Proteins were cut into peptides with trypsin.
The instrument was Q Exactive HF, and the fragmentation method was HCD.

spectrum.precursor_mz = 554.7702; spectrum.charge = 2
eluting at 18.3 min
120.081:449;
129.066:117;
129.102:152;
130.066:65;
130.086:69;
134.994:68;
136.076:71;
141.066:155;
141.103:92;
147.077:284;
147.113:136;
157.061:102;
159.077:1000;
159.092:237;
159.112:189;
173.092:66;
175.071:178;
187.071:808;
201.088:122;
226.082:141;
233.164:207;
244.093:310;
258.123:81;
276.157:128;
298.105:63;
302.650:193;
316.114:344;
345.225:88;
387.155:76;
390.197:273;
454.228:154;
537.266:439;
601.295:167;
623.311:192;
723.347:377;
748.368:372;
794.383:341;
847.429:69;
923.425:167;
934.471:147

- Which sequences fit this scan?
  1. SSSVFFSGYK (confident, 99%)

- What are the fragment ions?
  120.081 (immonium F), 129.102 (y(1)-H2O), 130.086 (y(1)-NH3), 136.076 (immonium Y), 147.077 (a(2)), 147.113 (y(1)), 157.061 (b(2)-H2O), 175.071 (b(2)), 244.093 (b(3)-H2O), 454.228 (y(4)), 601.295 (y(5)), 748.368 (y(6)), 847.429 (y(7)), 934.471 (y(8))